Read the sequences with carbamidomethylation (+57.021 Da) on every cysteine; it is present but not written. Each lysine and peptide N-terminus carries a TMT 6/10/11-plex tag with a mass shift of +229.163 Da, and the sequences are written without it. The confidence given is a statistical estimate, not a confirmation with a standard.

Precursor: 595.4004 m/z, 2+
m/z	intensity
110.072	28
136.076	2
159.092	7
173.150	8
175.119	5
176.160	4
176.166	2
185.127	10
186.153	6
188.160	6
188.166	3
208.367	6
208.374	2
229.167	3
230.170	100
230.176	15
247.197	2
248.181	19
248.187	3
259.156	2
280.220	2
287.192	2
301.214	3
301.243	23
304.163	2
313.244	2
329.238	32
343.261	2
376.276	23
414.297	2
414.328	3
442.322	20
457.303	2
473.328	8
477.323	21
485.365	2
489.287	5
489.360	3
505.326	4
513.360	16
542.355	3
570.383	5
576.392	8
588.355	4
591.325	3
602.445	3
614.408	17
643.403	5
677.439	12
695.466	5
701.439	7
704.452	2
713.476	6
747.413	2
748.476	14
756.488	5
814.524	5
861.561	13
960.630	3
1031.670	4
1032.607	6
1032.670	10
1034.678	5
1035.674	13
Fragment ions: {"230.170": "intact tag", "301.243": "a1", "329.238": "b1", "376.276": "y1", "414.328": "a2", "442.322": "b2", "477.323": "y2", "485.365": "a3", "513.360": "b3", "576.392": "y3", "614.408": "b4", "677.439": "y4", "695.466": "b5-H2O", "713.476": "b5", "748.476": "y5", "814.524": "b6", "861.561": "y6"}
ID: VLATVTK - 85%
Mods: only the fixed ones; Monoisotopic mass: 1188.7848 Da; Mass error: +1.3 ppm; Share of listed intensity explained: 56%; Bonds covered: 6 of 6; Observed mass: 1188.786 Da; Residues whose order the peaks leave open: none

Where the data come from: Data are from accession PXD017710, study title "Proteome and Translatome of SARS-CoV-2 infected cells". The sample originates from Homo sapiens. Experimental condition: run type: fraction series; material: cells; fraction: 8. The digesting enzyme was trypsin. Acquisition details: instrument Q Exactive HF, fragmentation HCD.